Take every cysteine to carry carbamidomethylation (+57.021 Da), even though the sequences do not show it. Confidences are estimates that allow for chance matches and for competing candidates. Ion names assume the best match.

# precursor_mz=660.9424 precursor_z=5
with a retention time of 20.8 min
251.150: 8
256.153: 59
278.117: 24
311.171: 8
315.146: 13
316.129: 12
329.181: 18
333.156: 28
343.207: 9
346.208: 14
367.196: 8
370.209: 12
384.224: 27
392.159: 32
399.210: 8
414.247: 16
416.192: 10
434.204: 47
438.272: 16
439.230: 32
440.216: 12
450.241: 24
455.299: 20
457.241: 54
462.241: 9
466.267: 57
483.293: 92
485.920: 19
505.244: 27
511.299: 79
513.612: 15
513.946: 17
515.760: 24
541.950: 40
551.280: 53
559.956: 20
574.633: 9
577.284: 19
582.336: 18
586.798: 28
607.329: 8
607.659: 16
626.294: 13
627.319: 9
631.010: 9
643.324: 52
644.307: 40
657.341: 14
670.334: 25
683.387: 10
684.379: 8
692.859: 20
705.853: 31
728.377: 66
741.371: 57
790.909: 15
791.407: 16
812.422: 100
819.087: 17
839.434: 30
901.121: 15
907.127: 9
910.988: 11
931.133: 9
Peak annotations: 812.422 (b16^2), 511.299 (y5), 728.377 (b14^2), 256.153 (y5^2), 741.371 (y15^2), 541.950 (b16^3), 705.853 (y14^2), 839.434 (y17^2), 670.334 (y13^2), 692.859 (b13^2), 485.920 (b14^3), 577.284 (y11^2), 582.336 (y6), 329.181 (internal-VAAS), 819.087 (b25^3), 791.407 (y16^2 13C), 607.659 (b18^3 13C), 414.247 (y4), 790.909 (y16^2), 657.341 (b12^2), 683.387 (y7), 631.010 (b19^3), 907.127 (b27^3), 462.241 (b13^3), 343.207 (y3), 311.171 (internal-AAPA), 607.329 (b18^3), 399.210 (b4)
Peptide: RGQGPETTIVHHAAPAPVAASVGVEYTAPAAPR + a sodium ion in place of a proton (+21.982 Da) (site open)
Conf.: very likely, 90%
Protein: Biotin carboxyl carrier protein of acetyl-CoA carboxylase (accB, Q1D0B8) | Organism: Myxococcus xanthus | Observed mass: 3299.676 Da

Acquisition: Sampled organism(s): Myxococcus xanthus DK 1622. Recorded for this sample: strain: DK1622 background; material: cells. The enzyme used for digestion was trypsin. The measurements used Orbitrap Exploris 480 as the mass spectrometer and HCD for fragmentation.